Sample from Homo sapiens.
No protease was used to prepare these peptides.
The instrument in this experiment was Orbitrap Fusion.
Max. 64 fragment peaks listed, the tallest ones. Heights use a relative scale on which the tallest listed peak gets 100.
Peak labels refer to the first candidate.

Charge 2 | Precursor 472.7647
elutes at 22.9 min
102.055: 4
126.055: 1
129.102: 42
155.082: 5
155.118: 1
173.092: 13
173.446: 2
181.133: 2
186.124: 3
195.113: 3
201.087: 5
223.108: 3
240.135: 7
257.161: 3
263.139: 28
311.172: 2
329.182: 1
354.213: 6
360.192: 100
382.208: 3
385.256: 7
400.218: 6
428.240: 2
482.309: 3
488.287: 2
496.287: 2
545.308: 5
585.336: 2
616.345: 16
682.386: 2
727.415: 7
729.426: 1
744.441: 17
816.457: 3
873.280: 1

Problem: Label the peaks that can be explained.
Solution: 263.139 [y2+ +PF] | 360.192 [y3+ +P] | 488.287 [y4+ +K] | 545.308 [y5+ +G] | 616.345 [y6+ +A] | 744.441 [y7+ +K] | 201.087 [b2+ +AE] | 329.182 [b3+ +K] | 400.218 [b4+ +A] | 585.336 [b6+ +GK] | 682.386 [b7+ +P] | 727.415 [y7-NH3+] | 428.240 [y8-H2O++] | 311.172 [b3-H2O+] | 382.208 [b4-H2O+] | 173.092 [a2+] | 186.124 [int GK] | 195.113 [int PP] | 257.161 [int KAG] | 354.213 [int AGKP] | 385.256 [int KAGK] | 102.055 [imm(E)]

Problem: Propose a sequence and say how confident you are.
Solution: AEKAGKPPF
Probability correct: 0.99